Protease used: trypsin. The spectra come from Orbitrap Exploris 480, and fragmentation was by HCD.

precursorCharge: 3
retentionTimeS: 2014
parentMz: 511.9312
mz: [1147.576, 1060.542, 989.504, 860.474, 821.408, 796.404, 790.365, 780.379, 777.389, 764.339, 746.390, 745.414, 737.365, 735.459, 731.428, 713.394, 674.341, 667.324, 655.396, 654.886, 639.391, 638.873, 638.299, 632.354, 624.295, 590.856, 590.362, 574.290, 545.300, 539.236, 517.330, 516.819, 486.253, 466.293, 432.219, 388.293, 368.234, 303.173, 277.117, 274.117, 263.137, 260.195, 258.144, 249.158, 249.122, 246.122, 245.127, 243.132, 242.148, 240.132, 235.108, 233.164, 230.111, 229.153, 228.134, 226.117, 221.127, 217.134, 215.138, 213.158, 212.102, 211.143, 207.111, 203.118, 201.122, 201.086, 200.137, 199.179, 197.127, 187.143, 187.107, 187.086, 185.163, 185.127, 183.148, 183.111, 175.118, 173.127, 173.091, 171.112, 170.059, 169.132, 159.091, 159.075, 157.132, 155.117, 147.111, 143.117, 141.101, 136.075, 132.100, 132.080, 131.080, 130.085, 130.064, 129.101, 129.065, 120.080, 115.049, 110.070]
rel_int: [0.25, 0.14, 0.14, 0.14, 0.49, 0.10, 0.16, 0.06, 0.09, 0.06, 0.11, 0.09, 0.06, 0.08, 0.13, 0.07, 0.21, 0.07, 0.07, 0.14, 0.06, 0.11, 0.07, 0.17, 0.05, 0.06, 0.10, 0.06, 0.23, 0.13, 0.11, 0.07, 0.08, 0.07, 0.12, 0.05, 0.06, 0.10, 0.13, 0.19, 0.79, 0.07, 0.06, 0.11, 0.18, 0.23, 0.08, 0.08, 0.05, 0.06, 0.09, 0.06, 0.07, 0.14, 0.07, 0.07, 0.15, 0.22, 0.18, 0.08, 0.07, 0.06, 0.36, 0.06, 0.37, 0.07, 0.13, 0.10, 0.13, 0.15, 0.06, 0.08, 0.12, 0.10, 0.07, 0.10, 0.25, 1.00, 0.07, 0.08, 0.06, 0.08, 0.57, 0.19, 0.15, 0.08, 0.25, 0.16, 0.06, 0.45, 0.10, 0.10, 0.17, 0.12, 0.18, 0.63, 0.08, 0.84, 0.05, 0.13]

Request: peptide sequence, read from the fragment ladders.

With a charge of 3+, the precursor at m/z 511.9312 amounts to 1532.772 Da as a neutral molecule.

y series read C-terminus first; origin at water plus a proton (19.018):
y1 147.111: +128.093 = K
y2 260.195: +113.084 = L/I
y3 388.293: +128.098 = K
y4 517.330: +129.037 = E
y5 632.354: +115.024 = D
y6 731.428: +99.074 = V
y7 860.474: +129.046 = E
y8 989.504: +129.030 = E
y9 1060.542: +71.038 = A
y10 1147.576: +87.034 = S
End of the y ladder to MH+: 386.20 = a gap that this step does not resolve

Result: [gap 386.20]SAEEVDEKLK, incomplete where a mass is shown. Each L may be isoleucine.

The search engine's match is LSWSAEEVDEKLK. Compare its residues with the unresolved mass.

LSW weighs 386.195, for the gap of 386.20.
Total: 1532.772 Da calculated, 1532.772 Da from the precursor.

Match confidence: almost certain, 99%
Annotation: 129.101 (y1-H2O) | 130.085 (y1-NH3) | 147.111 (y1) | 159.091 (imm(W)) | 173.127 (a2) | 183.111 (b2-H2O) | 201.122 (b2) | 260.195 (y2) | 388.293 (y3) | 486.253 (y8-H2O^2+) | 517.330 (y4) | 574.290 (y10^2+) | 632.354 (y5) | 667.324 (y11^2+) | 731.428 (y6) | 860.474 (y7) | 989.504 (y8) | 1060.542 (y9) | 1147.576 (y10)